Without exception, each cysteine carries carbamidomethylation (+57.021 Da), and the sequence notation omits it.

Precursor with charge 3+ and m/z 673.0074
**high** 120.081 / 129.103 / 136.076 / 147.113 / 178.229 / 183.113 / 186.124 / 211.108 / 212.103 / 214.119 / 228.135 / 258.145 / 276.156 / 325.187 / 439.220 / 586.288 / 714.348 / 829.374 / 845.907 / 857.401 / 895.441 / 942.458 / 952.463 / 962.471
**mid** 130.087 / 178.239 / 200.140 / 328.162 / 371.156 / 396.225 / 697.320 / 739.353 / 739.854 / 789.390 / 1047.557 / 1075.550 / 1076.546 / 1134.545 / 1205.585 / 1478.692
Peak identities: no ion series assigned
Possible identities: unidentified
Neutral mass: 2016.000 Da

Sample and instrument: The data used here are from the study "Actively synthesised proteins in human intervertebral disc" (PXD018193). The sample analysed here came from Homo sapiens. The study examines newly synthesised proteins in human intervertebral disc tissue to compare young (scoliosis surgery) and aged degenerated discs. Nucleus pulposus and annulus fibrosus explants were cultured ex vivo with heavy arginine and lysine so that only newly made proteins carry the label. The sample: material: annulus fibrosus; clinical group: adolescent idiopathic scoliosis (young, non-degenerated); treatment: ex vivo explant culture with heavy arginine and lysine in hypoxia (1% oxygen); time: 7 days; medium: arginine- and lysine-free alpha-MEM with 10% dialysed FBS, Arg6 and Lys4. Protease used: trypsin. Note that the data were acquired on Orbitrap Fusion Lumos with HCD fragmentation.